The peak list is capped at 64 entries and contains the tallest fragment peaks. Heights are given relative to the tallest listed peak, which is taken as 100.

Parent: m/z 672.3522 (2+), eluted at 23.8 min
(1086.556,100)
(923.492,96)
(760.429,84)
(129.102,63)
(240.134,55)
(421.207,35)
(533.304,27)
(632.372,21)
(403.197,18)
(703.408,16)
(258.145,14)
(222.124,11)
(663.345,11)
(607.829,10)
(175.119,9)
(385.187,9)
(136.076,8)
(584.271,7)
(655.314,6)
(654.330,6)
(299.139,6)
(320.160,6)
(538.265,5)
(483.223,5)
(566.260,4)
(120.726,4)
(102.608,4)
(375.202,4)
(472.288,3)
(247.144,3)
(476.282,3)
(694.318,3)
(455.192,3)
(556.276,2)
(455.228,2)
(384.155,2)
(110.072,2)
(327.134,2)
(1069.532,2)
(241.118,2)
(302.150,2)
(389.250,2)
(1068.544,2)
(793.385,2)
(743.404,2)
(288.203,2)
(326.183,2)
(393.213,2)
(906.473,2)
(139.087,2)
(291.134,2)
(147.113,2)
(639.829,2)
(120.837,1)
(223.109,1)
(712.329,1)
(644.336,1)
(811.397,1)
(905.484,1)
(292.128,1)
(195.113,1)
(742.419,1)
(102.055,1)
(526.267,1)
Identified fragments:
1086.556  y10
923.492  y9
760.429  y8
240.134  b2-H2O
421.207  b3
533.304  y5
632.372  y6
403.197  b3-H2O
703.408  y7
258.145  b2
663.345  p-H2O++
607.829  y11++
175.119  y1
136.076  imm Y
584.271  b4
299.139  internal YY-CO
566.260  b4-H2O
476.282  y4
694.318  b6-H2O
455.192  internal YYGA
556.276  a4
455.228  internal KYY
384.155  internal YYG
327.134  internal YY
1069.532  y10-NH3
241.118  b2-NH3
389.250  y3
1068.544  y10-H2O
793.385  b7-H2O
743.404  y8-NH3
288.203  y2
393.213  a3
906.473  y9-NH3
712.329  b6
811.397  b7
905.484  y9-H2O
292.128  internal YGA
742.419  y8-H2O
102.055  a1
Best match: EKYYGAVGSTLR
Confidence in the match: very strong
Chemical formula: C60H94N16O19 | Error: +1.3 ppm | Bond coverage: 11 of 11 | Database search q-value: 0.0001 | Protein: Titin (TTN, Q8WZ42) | Residues: 31563-31574 | Residues the ladder does not order: none

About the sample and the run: Sample from Homo sapiens. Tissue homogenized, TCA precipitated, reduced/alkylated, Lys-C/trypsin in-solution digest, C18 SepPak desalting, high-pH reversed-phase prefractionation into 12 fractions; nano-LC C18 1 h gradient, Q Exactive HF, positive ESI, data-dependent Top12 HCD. Sample details: material: right atrium biopsy; clinical group: mitral valve regurgitation; fraction: 10. Digestion was done with trypsin. Peptide fragmentation: HCD.